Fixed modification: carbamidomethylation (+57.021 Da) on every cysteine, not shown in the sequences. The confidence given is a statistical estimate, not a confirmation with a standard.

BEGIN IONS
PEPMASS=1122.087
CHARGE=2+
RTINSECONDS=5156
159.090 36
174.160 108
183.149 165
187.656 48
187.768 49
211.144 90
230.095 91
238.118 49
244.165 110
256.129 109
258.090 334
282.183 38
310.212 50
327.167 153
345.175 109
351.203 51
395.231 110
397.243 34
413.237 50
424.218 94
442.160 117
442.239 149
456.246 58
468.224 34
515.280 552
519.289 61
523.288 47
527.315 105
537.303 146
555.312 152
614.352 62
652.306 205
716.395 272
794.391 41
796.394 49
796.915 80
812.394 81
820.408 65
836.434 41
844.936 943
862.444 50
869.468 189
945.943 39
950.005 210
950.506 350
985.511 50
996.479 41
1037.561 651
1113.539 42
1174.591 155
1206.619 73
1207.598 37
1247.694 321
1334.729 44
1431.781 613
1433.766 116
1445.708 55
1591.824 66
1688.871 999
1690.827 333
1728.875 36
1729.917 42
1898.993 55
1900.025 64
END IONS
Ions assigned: internal PI-CO at 183.149, internal PI at 211.144, internal PC-CO at 230.095, y2 at 244.165, b3-H2O at 256.129, internal PC at 258.090, internal API at 282.183, b4-H2O at 327.167, b4 at 345.175, internal PSPI at 395.231, b5-H2O at 424.218, internal PIPC at 468.224, y5 at 515.280, y11++ at 519.289, internal PAPSAV at 523.288, a6 at 527.315, b6-H2O at 537.303, b6 at 555.312, y6 at 614.352, y15++ at 716.395, b8-H2O at 794.391, b8 at 812.394, y17-NH3++ at 836.434, y17++ at 844.936, y9 at 869.468, y19++ at 950.005, y19++ iso1 at 950.506, y20++ at 985.511, b10 at 996.479, y11 at 1037.561, b12 at 1206.619, y13 at 1247.694, y14 at 1334.729, y15 at 1431.781, y16 at 1591.824, y17 at 1688.871, b18 at 1728.875, y19 at 1898.993
Putative IDs:
- VSSAPIPCPSPIPAPSAVPSSPK, probability 99%
PTMs: only the fixed ones | Elemental formula: C100H163N25O31S | Intensity explained: 78% | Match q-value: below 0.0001

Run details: Material from Cricetulus griseus was analysed. Recorded for this sample: strain: CHO-K1 (monoclonal antibody producing); material: cells; medium: SFM-II; treatment: 37 °C (no shift). The digesting enzyme was trypsin. Instrument: Orbitrap Eclipse (fragmentation by HCD).